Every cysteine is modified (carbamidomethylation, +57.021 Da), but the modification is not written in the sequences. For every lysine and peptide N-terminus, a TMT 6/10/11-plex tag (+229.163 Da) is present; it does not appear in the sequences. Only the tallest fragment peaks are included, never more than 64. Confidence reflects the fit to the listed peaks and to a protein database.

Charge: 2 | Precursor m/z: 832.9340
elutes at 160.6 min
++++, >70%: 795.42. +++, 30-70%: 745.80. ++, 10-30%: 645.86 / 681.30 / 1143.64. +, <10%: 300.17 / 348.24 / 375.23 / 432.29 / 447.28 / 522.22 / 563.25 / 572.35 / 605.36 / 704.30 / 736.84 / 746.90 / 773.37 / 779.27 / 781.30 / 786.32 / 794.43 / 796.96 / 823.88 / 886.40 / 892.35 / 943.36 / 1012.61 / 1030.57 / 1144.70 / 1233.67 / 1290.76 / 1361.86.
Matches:
1. TTPDELGSLFAEVG (90%)
Mods: only the fixed ones | Calculated monoisotopic mass: 1663.8508 Da | Precursor mass error: +1.6 ppm | Cleavages seen: 7 of 13 | Precursor neutral mass: 1663.853 Da | Specificity: one end was not made by the enzyme
Peaks accounted for: 375.23 y4, 432.29 b2, 522.22 y5, 773.37 b5, 886.40 b6, 1030.57 b8, 1143.64 b9, 1144.70 b9 M+1, 1290.76 b10, 1361.86 b11

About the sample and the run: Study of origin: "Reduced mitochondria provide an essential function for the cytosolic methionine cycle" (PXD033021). Material from Paratrimastix pyriformis was analysed. Sample conditions: material: cells; tmt channels: differential centrifugation subcellular fractions (LOPIT). Digestion: trypsin. Measured on Orbitrap Fusion (CID). Fragment masses are of low resolution, good to about 0.5 m/z.